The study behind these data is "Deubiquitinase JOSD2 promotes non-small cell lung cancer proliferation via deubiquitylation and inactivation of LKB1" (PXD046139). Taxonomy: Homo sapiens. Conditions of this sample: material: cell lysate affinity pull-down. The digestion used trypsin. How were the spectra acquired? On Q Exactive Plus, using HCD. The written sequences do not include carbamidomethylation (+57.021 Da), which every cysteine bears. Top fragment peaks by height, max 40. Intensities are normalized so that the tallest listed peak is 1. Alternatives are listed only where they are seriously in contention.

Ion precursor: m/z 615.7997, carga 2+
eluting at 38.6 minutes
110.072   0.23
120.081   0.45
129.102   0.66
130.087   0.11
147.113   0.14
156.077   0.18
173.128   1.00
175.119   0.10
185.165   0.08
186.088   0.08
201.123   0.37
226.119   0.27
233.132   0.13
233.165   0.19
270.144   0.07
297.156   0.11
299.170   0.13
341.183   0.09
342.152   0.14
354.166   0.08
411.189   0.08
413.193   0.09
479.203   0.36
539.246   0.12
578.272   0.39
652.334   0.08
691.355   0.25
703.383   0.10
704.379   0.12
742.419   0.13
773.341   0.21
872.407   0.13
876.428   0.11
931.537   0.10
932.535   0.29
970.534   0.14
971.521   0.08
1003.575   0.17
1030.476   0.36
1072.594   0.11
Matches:
1. TVSAVCSLAWH (confidence 99%)
PTMs: only the fixed ones
Molecular formula: C54H83N15O16S
Calculated monoisotopic mass: 1229.5863 Da
Share of listed intensity explained: 36%
Bond coverage: 6 of 10
Measured neutral mass: 1229.585 Da
Order taken from the database: T1-V2, S3-A4, C6-L8
Matched peaks: 110.07 imm H; 156.08 y1; 173.13 a2; 201.12 b2; 270.14 b3-H2O; 341.18 b4-H2O; 342.15 y2; 413.19 y3; 773.34 y6; 872.41 y7; 1030.48 y9